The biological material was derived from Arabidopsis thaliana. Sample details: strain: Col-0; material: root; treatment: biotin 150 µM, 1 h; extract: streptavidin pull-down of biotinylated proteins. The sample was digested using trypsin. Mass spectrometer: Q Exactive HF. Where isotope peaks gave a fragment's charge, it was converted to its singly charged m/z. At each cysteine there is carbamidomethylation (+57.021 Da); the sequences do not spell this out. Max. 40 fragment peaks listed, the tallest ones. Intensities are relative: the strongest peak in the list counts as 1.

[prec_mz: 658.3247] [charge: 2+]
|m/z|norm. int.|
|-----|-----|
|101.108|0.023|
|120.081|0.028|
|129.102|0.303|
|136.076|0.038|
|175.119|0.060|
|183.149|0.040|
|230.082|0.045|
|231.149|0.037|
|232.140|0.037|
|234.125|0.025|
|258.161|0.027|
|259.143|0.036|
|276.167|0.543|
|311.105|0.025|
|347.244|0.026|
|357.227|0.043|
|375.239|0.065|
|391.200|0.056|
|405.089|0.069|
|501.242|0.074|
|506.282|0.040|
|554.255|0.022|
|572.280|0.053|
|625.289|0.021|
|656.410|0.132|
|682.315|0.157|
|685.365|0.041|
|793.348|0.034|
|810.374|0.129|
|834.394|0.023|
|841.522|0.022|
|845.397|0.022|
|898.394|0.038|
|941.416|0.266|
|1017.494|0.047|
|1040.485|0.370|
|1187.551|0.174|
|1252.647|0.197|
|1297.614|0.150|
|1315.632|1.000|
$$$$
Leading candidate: KFVMQGAYDTR
Assignment confidence: 0.99
Modified residues: none
Molecular formula: C58H90N16O17S
Calculated mass: 1314.6391 Da
Error: -3.2 ppm
Share of listed intensity explained: 48%
Order not shown by the fragments: none
Explained peaks: 101.108 -> a1+, 120.081 -> Imm-F, 136.076 -> Imm-Y, 175.119 -> y1+, 258.161 -> b2-H2O+, 259.143 -> b2-NH3+, 276.167 -> b2+, 347.244 -> a3+, 357.227 -> b3-H2O+, 375.239 -> b3+, 391.200 -> y3+, 506.282 -> b4+, 554.255 -> y4+, 625.289 -> y5+, 682.315 -> y6+, 793.348 -> y7-NH3+, 810.374 -> y7+, 941.416 -> y8+, 1040.485 -> b9+, 1187.551 -> y10+